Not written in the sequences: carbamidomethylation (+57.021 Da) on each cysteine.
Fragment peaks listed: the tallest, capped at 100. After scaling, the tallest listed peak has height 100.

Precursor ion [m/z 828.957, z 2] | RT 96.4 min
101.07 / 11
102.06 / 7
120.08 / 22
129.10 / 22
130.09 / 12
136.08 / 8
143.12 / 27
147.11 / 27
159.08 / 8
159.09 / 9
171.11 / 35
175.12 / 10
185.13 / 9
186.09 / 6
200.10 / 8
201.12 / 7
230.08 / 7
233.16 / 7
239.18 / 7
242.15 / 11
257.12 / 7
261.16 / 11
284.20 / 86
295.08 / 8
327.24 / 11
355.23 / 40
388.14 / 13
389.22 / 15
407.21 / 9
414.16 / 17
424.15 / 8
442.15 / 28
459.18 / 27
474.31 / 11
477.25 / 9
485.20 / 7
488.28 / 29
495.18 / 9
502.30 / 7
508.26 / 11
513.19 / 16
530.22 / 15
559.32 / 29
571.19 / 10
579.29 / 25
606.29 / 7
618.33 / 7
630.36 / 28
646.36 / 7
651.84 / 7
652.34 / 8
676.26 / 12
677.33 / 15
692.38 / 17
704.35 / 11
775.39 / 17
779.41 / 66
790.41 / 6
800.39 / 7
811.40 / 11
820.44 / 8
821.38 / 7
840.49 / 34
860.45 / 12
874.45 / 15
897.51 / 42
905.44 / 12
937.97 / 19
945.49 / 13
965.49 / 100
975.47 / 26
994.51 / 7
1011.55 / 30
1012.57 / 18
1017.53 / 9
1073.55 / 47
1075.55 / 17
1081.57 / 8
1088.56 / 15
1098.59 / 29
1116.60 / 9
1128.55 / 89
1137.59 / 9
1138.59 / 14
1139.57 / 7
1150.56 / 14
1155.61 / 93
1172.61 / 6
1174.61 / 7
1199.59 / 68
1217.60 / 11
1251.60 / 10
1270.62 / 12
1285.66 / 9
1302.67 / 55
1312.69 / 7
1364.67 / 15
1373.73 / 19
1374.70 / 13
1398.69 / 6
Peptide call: GILAFGSNGPIAAGNAVK (firm)
Mods: none | Molecular formula: C74H121N21O22 | Calculated mass: 1655.8995 Da | Explained intensity: 42% | Bond coverage: 12 of 17 | Order not fixed by the main ion series: G1-I2, P10-I11, G14-V17
Fragment annotation: {"y13": 1155.61, "b3": 284.20, "y14": 1302.67, "y10": 897.51, "b4": 355.23, "b2": 171.11, "y9": 840.49, "y11": 1011.55, "b12": 1098.59, "b6": 559.32, "y5": 488.28, "y7": 630.36, "y1": 147.11, "a2": 143.12, "y1-H2O": 129.10, "imm(F)": 120.08, "y15": 1373.73, "LAFG internal": 389.22, "y13-NH3": 1138.59, "y1-NH3": 130.09, "a5": 474.31, "a4": 327.24, "y14-NH3": 1285.66, "y13-H2O": 1137.59, "AAG internal": 200.10, "prec-NH3²⁺": 820.44, "y14²⁺+i": 652.34, "b12-NH3": 1081.57, "b9-NH3": 800.39, "b7": 646.36, "y14²⁺": 651.84, "b5": 502.30}
Probable second peptide in the scan: ASDNAAYWSIATTMR, 2+, precursor 829.38. Ions: b2 159.08, y1 175.12, b4 388.14, y3 407.21, b5 459.18, y4 508.26, b6 530.22, y5 579.29, y6 692.38, y7 779.41, y8 965.49, y9 1128.55, y10 1199.59, y11 1270.62

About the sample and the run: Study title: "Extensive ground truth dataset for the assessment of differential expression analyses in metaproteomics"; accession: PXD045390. The proteins underwent trypsin digestion. Spectra were acquired by HCD fragmentation; the instrument was Orbitrap Exploris 480.